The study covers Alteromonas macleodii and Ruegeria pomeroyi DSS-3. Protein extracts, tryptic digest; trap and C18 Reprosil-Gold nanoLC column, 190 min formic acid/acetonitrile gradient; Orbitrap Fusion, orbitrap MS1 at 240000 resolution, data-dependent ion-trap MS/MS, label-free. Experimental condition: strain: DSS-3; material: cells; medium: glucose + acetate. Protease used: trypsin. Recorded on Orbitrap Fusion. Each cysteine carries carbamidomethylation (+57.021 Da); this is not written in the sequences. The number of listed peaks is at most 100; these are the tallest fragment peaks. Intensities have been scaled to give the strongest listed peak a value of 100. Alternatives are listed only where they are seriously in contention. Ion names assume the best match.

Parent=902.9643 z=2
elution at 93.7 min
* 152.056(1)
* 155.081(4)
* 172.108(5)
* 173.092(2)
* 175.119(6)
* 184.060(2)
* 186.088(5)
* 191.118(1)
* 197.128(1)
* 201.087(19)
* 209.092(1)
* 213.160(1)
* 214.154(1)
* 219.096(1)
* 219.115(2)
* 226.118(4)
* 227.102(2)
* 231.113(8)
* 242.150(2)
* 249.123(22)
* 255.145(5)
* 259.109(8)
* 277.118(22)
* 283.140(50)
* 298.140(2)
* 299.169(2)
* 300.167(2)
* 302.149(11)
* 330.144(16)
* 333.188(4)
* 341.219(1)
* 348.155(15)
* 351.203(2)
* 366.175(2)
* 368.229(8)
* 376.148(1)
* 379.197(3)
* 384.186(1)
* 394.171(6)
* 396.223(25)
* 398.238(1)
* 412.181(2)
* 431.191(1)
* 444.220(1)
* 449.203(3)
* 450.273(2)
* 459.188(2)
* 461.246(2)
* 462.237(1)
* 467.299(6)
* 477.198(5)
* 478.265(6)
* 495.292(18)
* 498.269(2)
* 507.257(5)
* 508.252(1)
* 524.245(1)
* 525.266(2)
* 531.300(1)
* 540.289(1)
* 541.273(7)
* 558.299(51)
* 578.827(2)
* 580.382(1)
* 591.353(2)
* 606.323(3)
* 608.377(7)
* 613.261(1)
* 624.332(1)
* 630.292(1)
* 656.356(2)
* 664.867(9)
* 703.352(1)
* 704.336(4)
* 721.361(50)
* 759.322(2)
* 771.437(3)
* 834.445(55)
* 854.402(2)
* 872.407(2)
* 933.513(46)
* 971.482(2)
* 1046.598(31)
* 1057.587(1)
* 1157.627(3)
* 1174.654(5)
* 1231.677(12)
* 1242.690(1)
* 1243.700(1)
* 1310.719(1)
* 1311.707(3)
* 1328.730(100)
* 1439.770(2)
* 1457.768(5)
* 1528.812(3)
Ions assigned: 175.12 is y1 +R, 333.19 is y3 +GT, 461.25 is y4 +Q, 558.30 is y5 +P, 721.36 is y6 +Y, 834.45 is y7 +I, 933.51 is y8 +V, 1046.60 is y9 +L, 1174.65 is y10 +Q, 1231.68 is y11 +G, 1328.73 is y12 +P, 664.87 is y12^2, 1457.77 is y13 +E, 1528.81 is y14 +A, 277.12 is b2 +EF, 348.16 is b3 +A, 477.20 is b4 +E, 759.32 is b7 +PGQ, 872.41 is b8 +L, 971.48 is b9 +V, 444.22 is y4-NH3, 540.29 is y5-H2O, 541.27 is y5-NH3, 703.35 is y6-H2O, 704.34 is y6-NH3, 1157.63 is y10-NH3, 578.83 is y10-H2O^2, 1310.72 is y12-H2O, 1311.71 is y12-NH3, 656.36 is y12-NH3^2, 1439.77 is y13-H2O, 259.11 is b2-H2O, 330.14 is b3-H2O, 459.19 is b4-H2O, 613.26 is b6-H2O, 854.40 is b8-H2O, 249.12 is a2, 449.20 is a4, 155.08 is internal-PG, 173.09 is internal-AE-CO, 186.09 is internal-GQ, 191.12 is internal-FA-CO, 201.09 is internal-AE, 209.09 is internal-EP-H2O, 213.16 is internal-LV, 214.15 is internal-QL-CO, 219.12 is internal-FA, 226.12 is internal-PQ, 227.10 is internal-EP, 242.15 is internal-QL, 283.14 is internal-PGQ, 298.14 is internal-AEP, 299.17 is internal-GQL, 341.22 is internal-QLV, 384.19 is internal-PQGT, 396.22 is internal-PGQL, 398.24 is internal-GQLV, 412.18 is internal-EPGQ, 495.29 is internal-PGQLV, 608.38 is internal-PGQLVI
Hits:
#1 EFAEPGQLVIYPQGTR (0.99)
Modified residues: none; Elemental formula: C82H125N21O25; Calculated monoisotopic mass: 1803.9155 Da; Intensity explained: 87%; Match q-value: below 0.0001; Protein match: Acyltransferase family protein (SPO0339, Q5LXD2); Species: Ruegeria pomeroyi